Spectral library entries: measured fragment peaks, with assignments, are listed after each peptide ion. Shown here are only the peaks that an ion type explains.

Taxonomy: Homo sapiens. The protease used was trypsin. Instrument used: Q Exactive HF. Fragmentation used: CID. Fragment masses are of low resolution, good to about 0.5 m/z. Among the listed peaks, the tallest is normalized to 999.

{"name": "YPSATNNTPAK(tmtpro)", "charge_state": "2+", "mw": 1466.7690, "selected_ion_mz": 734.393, "mz": [419.2, 451.2, 520.2, 522.3, 619.4, 620.3, 634.2, 653.0, 720.4, 725.5, 748.4, 817.4, 831.3, 832.3, 834.4, 849.3, 948.5, 1049.5, 1120.6, 1207.7], "intensity": [32, 172, 55, 34, 999, 146, 75, 85, 210, 514, 37, 38, 128, 131, 116, 107, 103, 125, 52, 40], "ion": ["b4", "y1", "b5", "y2", "y3", "y3 13C", "b6", "y10(2+)", "y4", "precursor-H2O(2+)", "b7", "y5-NH3", "b8-H2O", "b8-NH3", "y5", "b8", "y6", "y7", "y8", "y9"]}
Probability correct: 99%

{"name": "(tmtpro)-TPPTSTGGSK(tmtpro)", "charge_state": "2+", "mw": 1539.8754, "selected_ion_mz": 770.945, "mz": [378.3, 406.3, 407.3, 451.4, 538.3, 568.4, 595.4, 652.4, 701.4, 753.4, 754.2, 762.1, 840.5, 889.4, 923.5, 1038.6, 1090.6, 1117.6, 1135.6, 1136.7], "intensity": [53, 444, 25, 59, 24, 653, 29, 71, 42, 96, 19, 205, 46, 33, 20, 52, 30, 26, 999, 155], "ion": ["a1", "b1", "b1 13C", "y1", "y2", "y9(2+)", "y3", "y4", "b4", "y5", "y5 13C", "precursor-H2O(2+)", "y6", "b6", "y7-H2O", "y8", "b9", "y9-H2O", "y9", "y9 13C"]}
Probability correct: 99%

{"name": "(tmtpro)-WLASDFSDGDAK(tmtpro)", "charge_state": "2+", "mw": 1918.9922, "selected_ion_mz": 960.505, "mz": [451.3, 491.3, 492.2, 522.4, 523.3, 604.4, 675.4, 694.4, 695.4, 734.5, 762.5, 877.5, 896.4, 951.5, 1024.5, 1043.5, 1158.5, 1226.6, 1245.6, 1316.6, 1317.7, 1398.6, 1399.6, 1429.7, 1430.7, 1469.6], "intensity": [423, 400, 171, 999, 120, 338, 250, 771, 185, 121, 218, 677, 149, 423, 126, 418, 127, 624, 168, 382, 117, 701, 325, 261, 134, 154], "ion": ["y1", "b1", "b1 13C", "y2", "y2 13C", "b2", "b3", "y4", "y4 13C", "a4", "b4", "b5", "y6", "precursor-H2O(2+)", "b6", "y7", "y8", "b8", "y9", "y10", "y10 13C", "b10", "b10 13C", "y11", "y11 13C", "b11"]}
Probability correct: 99%

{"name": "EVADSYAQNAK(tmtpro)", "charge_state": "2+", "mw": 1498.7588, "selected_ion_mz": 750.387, "mz": [397.2, 415.3, 433.3, 451.3, 452.3, 484.2, 502.3, 522.4, 523.3, 543.3, 601.0, 618.4, 619.3, 620.2, 636.4, 637.4, 647.3, 648.3, 665.2, 718.3, 719.2, 736.3, 741.6, 764.5, 765.4, 818.5, 835.5, 836.5, 846.4, 864.4, 865.4, 960.4, 961.4, 978.4, 998.6, 999.6, 1031.4, 1049.4, 1050.4, 1085.6, 1200.6], "intensity": [63, 35, 40, 903, 56, 88, 40, 572, 53, 37, 108, 33, 90, 29, 999, 138, 155, 29, 151, 214, 62, 143, 223, 500, 66, 66, 653, 96, 71, 187, 35, 77, 92, 143, 192, 41, 235, 306, 55, 136, 49], "ion": ["b4-H2O", "b4", "y1-H2O", "y1", "y1 13C", "b5-H2O", "b5", "y2", "y2 13C", "y7(2+)", "y8(2+)", "y3-H2O", "y3-NH3", "y3-NH3 13C", "y3", "y3 13C", "b6-H2O", "b6-H2O 13C", "b6", "b7-H2O", "b7-H2O 13C", "b7", "precursor-H2O(2+)", "y4", "y4 13C", "y5-NH3", "y5", "y5 13C", "b8-H2O", "b8", "b8 13C", "b9-H2O", "b9-NH3", "b9", "y6", "y6 13C", "b10-H2O", "b10", "b10 13C", "y7", "y8"]}
Probability correct: 99%

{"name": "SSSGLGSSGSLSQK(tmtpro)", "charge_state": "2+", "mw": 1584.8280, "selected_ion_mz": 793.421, "mz": [404.2, 414.2, 432.2, 451.4, 452.3, 471.2, 558.3, 562.3, 578.0, 579.4, 580.3, 634.4, 645.3, 663.0, 666.4, 667.3, 702.3, 706.4, 779.5, 780.4, 784.5, 866.5, 867.4, 902.4, 903.4, 920.4, 923.5, 924.5, 989.4, 1007.4, 1010.6, 1011.5, 1097.6, 1098.6, 1117.5, 1135.5, 1154.6, 1155.7], "intensity": [46, 51, 56, 548, 52, 61, 71, 117, 134, 415, 47, 119, 90, 298, 999, 137, 77, 309, 281, 55, 485, 334, 68, 207, 50, 161, 472, 83, 113, 95, 412, 81, 229, 54, 126, 184, 468, 103], "ion": ["a5", "b5-H2O", "b5", "y1", "y1 13C", "b6-H2O", "b7-H2O", "y2-NH3", "y9(2+)", "y2", "y2 13C", "y10(2+)", "b8-H2O", "y11(2+)", "y3", "y3 13C", "b9-H2O", "y12(2+)", "y4", "y4 13C", "precursor-H2O(2+)", "y5", "y5 13C", "b11-H2O", "b11-H2O 13C", "b11", "y6", "y6 13C", "b12-H2O", "b12", "y7", "y7 13C", "y8", "y8 13C", "b13-H2O", "b13", "y9", "y9 13C"]}
Probability correct: 99%